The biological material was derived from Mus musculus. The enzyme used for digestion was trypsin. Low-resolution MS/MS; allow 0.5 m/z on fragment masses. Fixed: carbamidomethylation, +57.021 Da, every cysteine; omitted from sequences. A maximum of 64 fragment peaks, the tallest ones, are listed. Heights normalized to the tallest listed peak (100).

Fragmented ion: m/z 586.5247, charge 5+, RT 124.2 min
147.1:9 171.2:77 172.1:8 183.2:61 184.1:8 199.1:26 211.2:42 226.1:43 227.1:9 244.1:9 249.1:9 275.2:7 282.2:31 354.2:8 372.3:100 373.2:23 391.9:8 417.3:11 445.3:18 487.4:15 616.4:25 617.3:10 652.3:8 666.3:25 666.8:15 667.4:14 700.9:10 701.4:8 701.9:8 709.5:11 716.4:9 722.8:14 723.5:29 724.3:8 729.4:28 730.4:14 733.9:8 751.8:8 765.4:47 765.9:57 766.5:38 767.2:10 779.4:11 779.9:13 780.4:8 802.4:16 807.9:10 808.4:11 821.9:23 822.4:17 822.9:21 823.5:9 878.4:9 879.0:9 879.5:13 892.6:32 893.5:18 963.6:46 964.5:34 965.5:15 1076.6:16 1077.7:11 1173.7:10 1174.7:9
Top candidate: VVSMDKM[+15.9949]LRPLNELLPLAYIEDPKK - uncertain, 55%; or VVSM[+15.9949]DKMLRPLNELLPLAYIEDPKK - uncertain, 45%
Same sequence; the site is what is uncertain.
Organism: Mus musculus
Observed mass: 2927.587 Da
Ions assigned (first sequence):
147.1,y1
171.2,a2
199.1,b2
275.2,y2
354.2,y3-H2O
372.3,y3
373.2,y3 13C
417.3,b4
487.4,y4
616.4,y5
617.3,y5 13C
700.9,b12++ or y12++
729.4,y6
730.4,y6 13C
765.4,b13++ or y13++
779.4,a7
821.9,b14++ or y14++
878.4,y15++ or b15++
892.6,y7
893.5,y7 13C
963.6,y8
964.5,y8 13C
1076.6,y9 or b9
1173.7,y10 or b10